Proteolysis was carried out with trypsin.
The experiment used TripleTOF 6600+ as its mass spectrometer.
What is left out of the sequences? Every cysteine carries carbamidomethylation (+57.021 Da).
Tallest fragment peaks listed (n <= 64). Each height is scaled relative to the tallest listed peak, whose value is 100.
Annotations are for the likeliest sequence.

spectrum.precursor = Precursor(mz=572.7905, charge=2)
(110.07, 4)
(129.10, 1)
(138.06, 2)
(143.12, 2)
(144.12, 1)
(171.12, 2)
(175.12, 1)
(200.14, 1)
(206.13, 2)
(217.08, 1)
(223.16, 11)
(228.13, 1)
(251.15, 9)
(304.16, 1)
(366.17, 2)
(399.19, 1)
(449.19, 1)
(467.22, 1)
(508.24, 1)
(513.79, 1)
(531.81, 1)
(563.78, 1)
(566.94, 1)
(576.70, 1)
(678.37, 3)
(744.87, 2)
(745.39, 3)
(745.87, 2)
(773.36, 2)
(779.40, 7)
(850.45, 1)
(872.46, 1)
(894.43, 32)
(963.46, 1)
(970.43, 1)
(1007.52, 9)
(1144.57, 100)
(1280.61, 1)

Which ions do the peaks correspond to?
H immonium 110.07 | y1 175.12 | a2 223.16 | int GLG 228.13 | b2 251.15 | y2 304.16 | b3 366.17 | b4 467.22 | y4 508.24 | precursor-H2O^2 563.78 | y6 678.37 | y7 779.40 | y8 894.43 | y9 1007.52 | precursor 1144.57

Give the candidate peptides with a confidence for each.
{"HIDTGLGFER": "99%"}

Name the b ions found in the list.
b2, b3 and b4.

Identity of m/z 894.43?
The signal at m/z 894.43 is annotated y8: the last 8 residues (DTGLGFER), charge 1+.